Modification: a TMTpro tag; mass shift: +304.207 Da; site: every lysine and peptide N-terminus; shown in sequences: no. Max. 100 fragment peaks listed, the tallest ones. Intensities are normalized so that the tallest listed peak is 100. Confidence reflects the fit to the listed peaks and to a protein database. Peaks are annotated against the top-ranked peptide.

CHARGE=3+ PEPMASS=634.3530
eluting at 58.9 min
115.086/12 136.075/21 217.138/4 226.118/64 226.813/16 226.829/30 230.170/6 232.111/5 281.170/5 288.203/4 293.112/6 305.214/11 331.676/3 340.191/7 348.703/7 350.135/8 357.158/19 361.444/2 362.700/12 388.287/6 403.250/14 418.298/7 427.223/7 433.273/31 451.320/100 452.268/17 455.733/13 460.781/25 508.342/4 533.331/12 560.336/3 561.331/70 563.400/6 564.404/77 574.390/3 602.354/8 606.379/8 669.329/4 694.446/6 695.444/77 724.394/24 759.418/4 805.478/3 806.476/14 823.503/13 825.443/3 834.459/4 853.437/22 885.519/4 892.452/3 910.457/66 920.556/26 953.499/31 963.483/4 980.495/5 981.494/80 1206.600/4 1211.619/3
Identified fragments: y1 (451.32) | y2 (564.40) | y3 (695.44) | y4 (823.50) | y5 (920.56) | y5++ (460.78) | b1 (433.27) | b2 (561.33) | b3 (724.39) | b4 (853.44) | b5 (910.46) | b6 (981.49) | b8 (1206.60) | y4-NH3 (806.48) | y5-NH3++ (452.27) | b5-H2O (892.45) | b6-H2O (963.48) | a4 (825.44) | a6 (953.50) | int(PQ) (226.12) | int(YE) (293.11) | int(YEG) (350.14) | int(PQM) (357.16) | imm Y (136.08) | cleaved tag (305.21)
Best candidate: QQYEGAPQMLK
Certainty: 99%
Modifications: only the fixed ones
Elemental formula: C72[13C]14H139N17[15N]4O24S
Theoretical neutral mass: 1900.0374 Da
Share of listed intensity explained: 77%
Bonds covered: 10 of 10
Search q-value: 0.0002
Protein: Putative regulatory protein (Bd2879, Q6MJA2)
Protein positions: 85-95
Protein's organism: Bdellovibrio bacteriovorus

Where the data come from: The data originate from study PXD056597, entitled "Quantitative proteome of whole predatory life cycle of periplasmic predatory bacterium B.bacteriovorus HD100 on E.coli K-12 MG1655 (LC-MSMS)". The origin of the sample is Bdellovibrio bacteriovorus HD100. Sample conditions: strain: HD100 and K-12 MG1655; material: cell pellet; genotype: wild type; medium: Ca/HEPES buffer. Cleavage enzyme: trypsin. Acquisition instrument: Orbitrap Fusion Lumos.